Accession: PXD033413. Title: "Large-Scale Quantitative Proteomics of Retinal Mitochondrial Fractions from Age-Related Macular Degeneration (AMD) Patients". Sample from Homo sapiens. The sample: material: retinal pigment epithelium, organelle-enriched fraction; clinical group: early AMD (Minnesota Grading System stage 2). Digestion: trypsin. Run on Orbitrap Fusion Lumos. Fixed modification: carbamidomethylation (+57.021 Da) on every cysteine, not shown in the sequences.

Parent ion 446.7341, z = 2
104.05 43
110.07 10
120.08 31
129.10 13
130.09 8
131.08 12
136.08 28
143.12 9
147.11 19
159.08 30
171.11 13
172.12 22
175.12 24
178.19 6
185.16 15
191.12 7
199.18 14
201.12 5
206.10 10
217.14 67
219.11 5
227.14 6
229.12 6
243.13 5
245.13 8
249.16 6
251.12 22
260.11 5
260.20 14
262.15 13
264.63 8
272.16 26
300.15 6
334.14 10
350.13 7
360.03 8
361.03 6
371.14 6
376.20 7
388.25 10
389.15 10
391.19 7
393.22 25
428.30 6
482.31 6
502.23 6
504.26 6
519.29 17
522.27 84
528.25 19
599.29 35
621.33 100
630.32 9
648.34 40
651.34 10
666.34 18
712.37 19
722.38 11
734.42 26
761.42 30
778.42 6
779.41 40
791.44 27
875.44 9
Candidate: MLEMGAIK
Confidence: 0.95
Mass error: -2.4 ppm | Matched intensity: 26% | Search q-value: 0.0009 | Source protein: CMP-N-acetylneuraminate-beta-galactosamide-alpha-2,3-sialyltransferase 4 (ST3GAL4, Q11206) | Protein positions: 321-328 | Precursor neutral mass: 891.454 Da
Interpreted peaks: 147.11 (y1), 260.20 (y2), 388.25 (y4), 519.29 (y5), 648.34 (y6), 761.42 (y7), 245.13 (b2), 129.10 (y1-H2O), 130.09 (y1-NH3), 630.32 (y6-H2O), 217.14 (a2), 260.11 (internal-MGA), 389.15 (internal-EMGA), 104.05 (immonium M)
Looks chimeric with: TGLVEFAR (2+), giving 159.08 (b2), 175.12 (y1), 272.16 (b3), 393.22 (y3), 522.27 (y4), 621.33 (y5), 734.42 (y6), 791.44 (y7)